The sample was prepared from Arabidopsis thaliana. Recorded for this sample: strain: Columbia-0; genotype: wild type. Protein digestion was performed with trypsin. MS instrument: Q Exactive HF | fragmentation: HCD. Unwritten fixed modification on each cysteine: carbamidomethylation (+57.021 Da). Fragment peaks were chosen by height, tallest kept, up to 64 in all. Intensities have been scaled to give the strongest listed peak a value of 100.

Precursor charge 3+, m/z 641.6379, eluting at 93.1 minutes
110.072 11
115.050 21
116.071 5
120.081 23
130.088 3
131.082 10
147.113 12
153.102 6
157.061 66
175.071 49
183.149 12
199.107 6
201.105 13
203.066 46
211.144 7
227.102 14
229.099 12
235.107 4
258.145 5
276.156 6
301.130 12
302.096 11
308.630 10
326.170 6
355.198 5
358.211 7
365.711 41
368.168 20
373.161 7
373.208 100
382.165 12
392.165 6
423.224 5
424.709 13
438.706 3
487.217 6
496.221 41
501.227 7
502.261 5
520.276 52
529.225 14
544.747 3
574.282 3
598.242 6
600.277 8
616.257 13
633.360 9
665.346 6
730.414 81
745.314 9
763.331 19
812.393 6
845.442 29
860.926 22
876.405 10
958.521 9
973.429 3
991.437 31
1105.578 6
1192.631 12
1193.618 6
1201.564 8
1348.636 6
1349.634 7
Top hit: SDPMYHSFIDPIFPEK
Estimated confidence: 99%
Modified residues: none; Molecular formula: C90H127N19O26S; Intensity explained: 65%; Observed mass: 1921.892 Da
Fragment annotation:
110.072 11 imm H
115.050 21 unknown
116.071 5 unknown
120.081 23 imm F
130.088 3 y1-NH3+
131.082 10 unknown
147.113 12 y1+
153.102 6 unknown
157.061 66 unknown
175.071 49 a2+
183.149 12 internal PI-CO
199.107 6 internal PE-CO
201.105 13 internal PM-CO
203.066 46 b2+
211.144 7 internal PI
227.102 14 internal PE
229.099 12 internal PM
235.107 4 internal SF
258.145 5 y2-H2O+
276.156 6 y2+
301.130 12 internal YH
302.096 11 unknown
308.630 10 unknown
326.170 6 internal IDP
355.198 5 y3-H2O+
358.211 7 internal PIF
365.711 41 y6++
368.168 20 unknown
373.161 7 unknown
373.208 100 y3+
382.165 12 unknown
392.165 6 internal PMY
423.224 5 y7++
424.709 13 unknown
438.706 3 unknown
487.217 6 unknown
496.221 41 unknown
501.227 7 unknown
502.261 5 y4-H2O+
520.276 52 y4+
529.225 14 internal PMYH
544.747 3 unknown
574.282 3 y14+++
598.242 6 unknown
600.277 8 unknown
616.257 13 internal PMYHS
633.360 9 y5+
665.346 6 y11++
730.414 81 y6+
745.314 9 unknown
763.331 19 unknown
812.393 6 y13++
845.442 29 y7+
860.926 22 y14++
876.405 10 unknown
958.521 9 y8+
973.429 3 unknown
991.437 31 unknown
1105.578 6 unknown
1192.631 12 y10+
1193.618 6 unknown
1201.564 8 unknown
1348.636 6 unknown
1349.634 7 unknown